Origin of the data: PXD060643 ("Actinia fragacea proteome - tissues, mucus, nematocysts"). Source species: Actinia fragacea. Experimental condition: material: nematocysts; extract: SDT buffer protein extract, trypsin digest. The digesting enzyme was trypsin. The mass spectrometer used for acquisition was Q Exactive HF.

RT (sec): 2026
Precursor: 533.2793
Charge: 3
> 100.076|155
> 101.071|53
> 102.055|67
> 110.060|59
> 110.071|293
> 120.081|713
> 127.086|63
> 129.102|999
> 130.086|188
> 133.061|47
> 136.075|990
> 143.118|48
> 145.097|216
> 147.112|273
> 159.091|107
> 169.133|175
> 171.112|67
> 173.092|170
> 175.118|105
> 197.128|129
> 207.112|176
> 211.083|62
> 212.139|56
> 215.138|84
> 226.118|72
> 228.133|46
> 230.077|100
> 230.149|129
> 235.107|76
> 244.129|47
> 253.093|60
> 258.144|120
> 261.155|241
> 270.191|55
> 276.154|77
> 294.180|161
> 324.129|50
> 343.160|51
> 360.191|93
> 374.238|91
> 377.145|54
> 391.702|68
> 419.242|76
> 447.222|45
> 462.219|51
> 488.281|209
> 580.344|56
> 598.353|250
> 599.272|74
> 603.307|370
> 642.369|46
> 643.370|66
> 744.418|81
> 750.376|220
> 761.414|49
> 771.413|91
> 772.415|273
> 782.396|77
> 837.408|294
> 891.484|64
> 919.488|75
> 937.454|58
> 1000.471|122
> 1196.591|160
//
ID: ATTKPVYSFDNLNK (0.99)
PTMs: none; Theoretical neutral mass: 1596.8148 Da; Intensity explained: 70%; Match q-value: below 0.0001; Precursor neutral mass: 1596.816 Da; Order taken from the database: A1-T2, T3-K4, P5-V6
Ions assigned:
  147.112 y1
  261.155 y2
  374.238 y3
  488.281 y4
  603.307 y5
  750.376 y6
  837.408 y7
  1000.471 y8
  1196.591 y10
  173.092 b2
  598.353 b6
  761.414 b7
  129.102 y1-H2O
  130.086 y1-NH3
  244.129 y2-NH3
  580.344 b6-H2O
  145.097 a2
  169.133 PV-CO internal
  197.128 PV internal
  207.112 SF-CO internal
  212.139 TK-H2O internal
  228.133 NL internal
  230.077 DN internal
  230.149 TK internal
  235.107 SF internal
  343.160 DNL internal
  360.191 PVY internal
  377.145 FDN internal
  447.222 PVYS internal
  120.081 imm F
  136.075 imm Y